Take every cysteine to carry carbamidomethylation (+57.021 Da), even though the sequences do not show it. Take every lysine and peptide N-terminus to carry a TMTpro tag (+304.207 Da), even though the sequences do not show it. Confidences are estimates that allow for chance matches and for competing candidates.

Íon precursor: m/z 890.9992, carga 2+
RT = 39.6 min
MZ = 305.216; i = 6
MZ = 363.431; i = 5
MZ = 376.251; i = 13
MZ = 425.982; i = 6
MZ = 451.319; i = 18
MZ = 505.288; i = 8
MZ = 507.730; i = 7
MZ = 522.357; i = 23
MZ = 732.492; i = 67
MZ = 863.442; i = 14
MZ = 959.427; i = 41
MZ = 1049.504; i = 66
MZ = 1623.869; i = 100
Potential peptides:
- AETQEGEPIAK 99%
PTMs: only the fixed ones | Molecular formula: C65[13C]14H131N15[15N]4O26 | Calculated monoisotopic mass: 1779.9864 Da | Error: -1.4 ppm | Intensity explained: 58% | Backbone bonds with an ion: 6 of 10 | Protein match: Peptidyl-prolyl cis-trans isomerase E (PPIE, Q9UNP9) | Position in protein: 124-134 | Measured neutral mass: 1779.984 Da | Residues whose order the peaks leave open: T3-E5, G6-E7, P8-I9
Peak annotations:
305.216 → tag ion
376.251 → b1
451.319 → y1
505.288 → b2
522.357 → y2
732.492 → y4
863.442 → b5
1049.504 → b7

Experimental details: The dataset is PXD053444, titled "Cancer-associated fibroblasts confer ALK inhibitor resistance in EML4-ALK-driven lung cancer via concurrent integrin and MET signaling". Source species: Homo sapiens. Experimental condition: run type: fraction series; extract: whole proteome (no phospho-enrichment); tmt channels: vehicle (DMSO) or ALK inhibitor (AL1), monoculture or coculture with fibroblasts, 4 replicates each; fraction: 06. Cleaved with trypsin. The instrument used was Q Exactive.